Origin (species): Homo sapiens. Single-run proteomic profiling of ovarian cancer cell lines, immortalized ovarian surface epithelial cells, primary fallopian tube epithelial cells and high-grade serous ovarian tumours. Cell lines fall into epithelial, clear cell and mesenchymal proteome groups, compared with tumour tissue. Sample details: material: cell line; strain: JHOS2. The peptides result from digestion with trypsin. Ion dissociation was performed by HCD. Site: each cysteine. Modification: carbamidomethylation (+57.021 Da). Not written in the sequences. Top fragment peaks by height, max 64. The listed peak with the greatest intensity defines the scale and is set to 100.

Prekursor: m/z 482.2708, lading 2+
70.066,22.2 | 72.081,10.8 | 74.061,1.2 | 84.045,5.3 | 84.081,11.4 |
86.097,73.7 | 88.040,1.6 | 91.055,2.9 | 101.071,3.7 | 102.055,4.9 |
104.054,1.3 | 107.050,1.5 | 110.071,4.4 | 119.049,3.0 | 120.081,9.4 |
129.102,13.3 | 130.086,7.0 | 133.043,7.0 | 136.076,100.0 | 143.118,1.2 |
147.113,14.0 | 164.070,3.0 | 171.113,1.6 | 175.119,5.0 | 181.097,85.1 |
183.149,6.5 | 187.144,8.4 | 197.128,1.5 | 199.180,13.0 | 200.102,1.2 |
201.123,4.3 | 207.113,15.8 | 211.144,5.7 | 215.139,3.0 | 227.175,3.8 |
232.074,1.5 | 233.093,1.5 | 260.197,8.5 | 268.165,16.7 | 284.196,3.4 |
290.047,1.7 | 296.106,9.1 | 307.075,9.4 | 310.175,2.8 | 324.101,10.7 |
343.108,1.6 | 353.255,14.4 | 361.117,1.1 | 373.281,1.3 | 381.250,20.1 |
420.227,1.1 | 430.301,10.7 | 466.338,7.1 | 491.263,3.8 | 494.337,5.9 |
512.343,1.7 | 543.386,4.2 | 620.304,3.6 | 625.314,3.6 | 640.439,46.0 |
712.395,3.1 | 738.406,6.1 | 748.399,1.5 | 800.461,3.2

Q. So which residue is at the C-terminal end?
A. K, lysine.

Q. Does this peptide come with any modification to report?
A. No modification to report.

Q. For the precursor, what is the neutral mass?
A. 962.527 Da = 2 × (m/z − 1.00728).

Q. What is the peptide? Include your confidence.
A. YCPLGLLK
Assignment confidence: 99%

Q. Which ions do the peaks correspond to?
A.
* 70.066 = immonium P
* 84.081 = immonium K-NH3
* 86.097 = immonium L/I
* 129.102 = y1-H2O
* 130.086 = y1-NH3
* 133.043 = immonium C(cam)
* 136.076 = immonium Y
* 143.118 = LG-CO internal
* 147.113 = y1
* 171.113 = LG internal
* 183.149 = PL-CO internal
* 199.180 = LL-CO internal
* 211.144 = PL internal
* 227.175 = LL internal
* 260.197 = y2
* 268.165 = PLG internal
* 284.196 = LGL internal
* 296.106 = a2
* 324.101 = b2
* 373.281 = y3
* 381.250 = PLGL internal
* 430.301 = y4
* 494.337 = PLGLL internal
* 543.386 = y5
* 640.439 = y6

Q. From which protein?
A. Cysteine-rich motor neuron 1 protein (CRIM1, Q9NZV1), residues 547 to 554.

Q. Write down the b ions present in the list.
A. b2.